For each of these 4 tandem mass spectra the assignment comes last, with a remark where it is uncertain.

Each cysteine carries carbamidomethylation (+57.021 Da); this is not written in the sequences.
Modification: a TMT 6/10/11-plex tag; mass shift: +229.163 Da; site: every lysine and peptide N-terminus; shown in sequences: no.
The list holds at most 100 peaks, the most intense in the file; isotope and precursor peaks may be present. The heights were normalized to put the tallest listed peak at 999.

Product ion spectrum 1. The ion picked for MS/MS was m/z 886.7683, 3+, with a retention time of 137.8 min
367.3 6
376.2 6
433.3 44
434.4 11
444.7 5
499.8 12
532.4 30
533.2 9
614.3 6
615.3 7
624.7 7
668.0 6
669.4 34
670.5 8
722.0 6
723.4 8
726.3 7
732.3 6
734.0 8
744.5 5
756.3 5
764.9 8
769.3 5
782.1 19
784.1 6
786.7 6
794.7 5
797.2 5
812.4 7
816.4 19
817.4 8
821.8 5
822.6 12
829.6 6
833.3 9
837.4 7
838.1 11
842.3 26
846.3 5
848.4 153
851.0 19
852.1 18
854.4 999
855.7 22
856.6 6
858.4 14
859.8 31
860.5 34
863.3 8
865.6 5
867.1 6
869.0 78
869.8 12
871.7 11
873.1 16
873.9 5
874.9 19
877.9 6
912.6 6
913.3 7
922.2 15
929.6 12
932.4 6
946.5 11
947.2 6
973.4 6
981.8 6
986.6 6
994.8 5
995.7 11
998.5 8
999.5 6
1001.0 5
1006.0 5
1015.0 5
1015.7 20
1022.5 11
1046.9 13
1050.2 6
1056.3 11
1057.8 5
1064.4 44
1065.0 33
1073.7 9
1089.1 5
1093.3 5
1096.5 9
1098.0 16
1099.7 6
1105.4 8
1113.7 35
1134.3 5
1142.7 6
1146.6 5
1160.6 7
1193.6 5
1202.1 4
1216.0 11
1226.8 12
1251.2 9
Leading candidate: HTFSGVAS[+79.9663]VESSSGEAFHVGK
Assignment confidence: fair
Other possibilities: HTFSGVASVES[+79.9663]SSGEAFHVGK [speculative]; HTFSGVASVESS[+79.9663]SGEAFHVGK [speculative]; HTFSGVASVESSS[+79.9663]GEAFHVGK [speculative]
Marked peaks, assuming the first: 854.4 -> prec-H3PO4^3 | 433.3 -> y2 | 1113.7 -> b19^2 | 669.4 -> y4 | 532.4 -> y3 | 434.4 -> y2 isotope | 533.2 -> y3 isotope | 670.5 -> y4 isotope

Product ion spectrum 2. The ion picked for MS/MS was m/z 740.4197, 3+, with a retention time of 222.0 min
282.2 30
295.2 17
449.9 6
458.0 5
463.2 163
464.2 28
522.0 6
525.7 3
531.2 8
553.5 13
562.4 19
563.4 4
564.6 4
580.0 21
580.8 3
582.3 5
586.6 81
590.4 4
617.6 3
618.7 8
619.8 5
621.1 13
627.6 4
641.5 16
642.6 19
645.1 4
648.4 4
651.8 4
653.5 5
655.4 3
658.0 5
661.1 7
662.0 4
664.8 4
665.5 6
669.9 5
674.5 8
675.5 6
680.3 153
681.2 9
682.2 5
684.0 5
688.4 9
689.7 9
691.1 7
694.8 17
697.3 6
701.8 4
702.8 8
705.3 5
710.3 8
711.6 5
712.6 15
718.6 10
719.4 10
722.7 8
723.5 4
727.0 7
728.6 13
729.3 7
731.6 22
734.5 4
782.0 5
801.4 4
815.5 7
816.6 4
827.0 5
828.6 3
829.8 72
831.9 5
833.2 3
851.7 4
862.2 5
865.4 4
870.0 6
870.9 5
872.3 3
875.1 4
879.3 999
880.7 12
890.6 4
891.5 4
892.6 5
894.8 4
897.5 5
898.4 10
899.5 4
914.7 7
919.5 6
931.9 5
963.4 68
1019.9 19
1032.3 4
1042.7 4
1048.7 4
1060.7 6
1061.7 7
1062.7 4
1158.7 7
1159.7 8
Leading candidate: SLGQWLQEEKVPAIY
Assignment confidence: good
Theoretical neutral mass: 2218.2403 Da
Order taken from the database: S1-E8, E9-K10, P12-A13, I14-Y15
Marked peaks: 879.3 -> b11^2 | 463.2 -> y4 | 586.6 -> b8^2 | 829.8 -> b10^2 | 963.4 -> b13^2 | 464.2 -> y4 isotope

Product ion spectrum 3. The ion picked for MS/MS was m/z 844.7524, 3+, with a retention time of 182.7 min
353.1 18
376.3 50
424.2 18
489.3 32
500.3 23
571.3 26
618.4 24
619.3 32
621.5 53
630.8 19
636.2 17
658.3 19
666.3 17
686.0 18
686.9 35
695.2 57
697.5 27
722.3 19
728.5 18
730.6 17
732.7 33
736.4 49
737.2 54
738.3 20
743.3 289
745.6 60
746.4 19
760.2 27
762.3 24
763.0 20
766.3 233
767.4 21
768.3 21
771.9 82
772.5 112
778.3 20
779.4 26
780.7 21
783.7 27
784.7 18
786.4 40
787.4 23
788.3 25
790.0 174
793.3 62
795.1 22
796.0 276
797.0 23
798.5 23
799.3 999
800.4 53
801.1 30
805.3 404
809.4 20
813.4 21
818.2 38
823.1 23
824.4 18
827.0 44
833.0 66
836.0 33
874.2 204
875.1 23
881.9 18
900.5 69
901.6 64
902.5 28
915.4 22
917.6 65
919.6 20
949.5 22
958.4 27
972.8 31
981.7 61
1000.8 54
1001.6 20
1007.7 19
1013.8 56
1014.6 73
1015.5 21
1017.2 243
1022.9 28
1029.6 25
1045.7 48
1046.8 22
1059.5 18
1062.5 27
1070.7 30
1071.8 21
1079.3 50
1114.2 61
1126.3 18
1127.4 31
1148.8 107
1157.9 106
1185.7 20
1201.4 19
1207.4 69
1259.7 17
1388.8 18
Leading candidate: LTTIIEETEETQESQAGHSVT
Assignment confidence: good
Theoretical neutral mass: 2531.2442 Da
Order taken from the database: L1-E6, T8-E10, T11-Q12, S14-Q15, G17-H18
Marked peaks: 805.3 -> b20^3 | 1017.2 -> b16^2 | 874.2 -> b13^2 | 1148.8 -> b19-H2O^2 | 1157.9 -> b19^2 | 900.5 -> b6 | 1114.2 -> b18^2 | 786.4 -> y8 | 571.3 -> y6 | 1029.6 -> b7 | 787.4 -> y8 isotope | 500.3 -> y5 | 915.4 -> y9 | 768.3 -> y8-H2O | 1388.8 -> b10

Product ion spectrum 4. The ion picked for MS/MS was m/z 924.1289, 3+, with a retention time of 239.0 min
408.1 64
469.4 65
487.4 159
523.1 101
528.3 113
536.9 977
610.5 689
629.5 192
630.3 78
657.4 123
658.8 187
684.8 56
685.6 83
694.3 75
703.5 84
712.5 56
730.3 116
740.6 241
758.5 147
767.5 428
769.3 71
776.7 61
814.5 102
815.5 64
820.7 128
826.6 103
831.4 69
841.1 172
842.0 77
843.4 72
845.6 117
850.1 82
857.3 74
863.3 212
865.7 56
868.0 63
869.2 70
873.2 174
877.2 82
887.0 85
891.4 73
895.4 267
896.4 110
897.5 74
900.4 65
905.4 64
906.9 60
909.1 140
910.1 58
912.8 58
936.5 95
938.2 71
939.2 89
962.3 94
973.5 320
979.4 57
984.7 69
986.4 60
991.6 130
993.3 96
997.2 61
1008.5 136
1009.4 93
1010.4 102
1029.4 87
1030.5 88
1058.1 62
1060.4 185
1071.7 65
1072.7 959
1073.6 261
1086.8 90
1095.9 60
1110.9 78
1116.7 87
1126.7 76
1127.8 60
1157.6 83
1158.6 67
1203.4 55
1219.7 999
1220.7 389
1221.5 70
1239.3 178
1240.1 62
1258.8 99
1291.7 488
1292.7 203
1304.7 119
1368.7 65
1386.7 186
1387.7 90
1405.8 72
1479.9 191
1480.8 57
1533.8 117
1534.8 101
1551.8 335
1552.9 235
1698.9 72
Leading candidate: GQLTTDQVFPYPSVLNEEQTQF
Assignment confidence: firm
Theoretical neutral mass: 2769.3700 Da
Order taken from the database: G1-L3, T5-D6, P10-Y11, P12-V14, N16-E17, E18-T20, Q21-F22
Marked peaks: 1219.7 -> b9 | 536.9 -> b8^2 | 1072.7 -> b8 | 610.5 -> b9^2 | 1291.7 -> y11 | 1220.7 -> b9 isotope | 1551.8 -> y13 | 973.5 -> b7 | 895.4 -> y7 | 1073.6 -> b8 isotope | 740.6 -> b11^2 | 1552.9 -> y13 isotope | 1292.7 -> y11 isotope | 629.5 -> b4 | 1479.9 -> b11 | 1060.4 -> b17^2 | 1239.3 -> b20^2 | 873.2 -> b14-H2O^2 | 1008.5 -> y8 | 991.6 -> y8-NH3 | 1533.8 -> y13-H2O | 845.6 -> b6 | 528.3 -> b3 | 896.4 -> y7 isotope | 1534.8 -> y13-H2O isotope | 1009.4 -> y8 isotope | 630.3 -> b4 isotope | 1698.9 -> y14 | 1480.8 -> b11 isotope | 712.5 -> b5-H2O

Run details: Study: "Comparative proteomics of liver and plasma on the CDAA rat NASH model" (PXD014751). Material from Rattus norvegicus was analysed. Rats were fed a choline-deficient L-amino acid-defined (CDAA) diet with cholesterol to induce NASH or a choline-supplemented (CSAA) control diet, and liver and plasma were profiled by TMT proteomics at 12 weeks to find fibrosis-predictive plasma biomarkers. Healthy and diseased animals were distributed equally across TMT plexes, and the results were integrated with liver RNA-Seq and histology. The sample: strain: Han Wistar (RjHan:WI); time: 12 weeks on diet; diet: CDAA and CSAA animals mixed in one TMT plex. The protease here was trypsin. Acquisition: CID on Orbitrap Fusion Lumos. Fragments were measured at unit resolution, so match them within 0.5 m/z.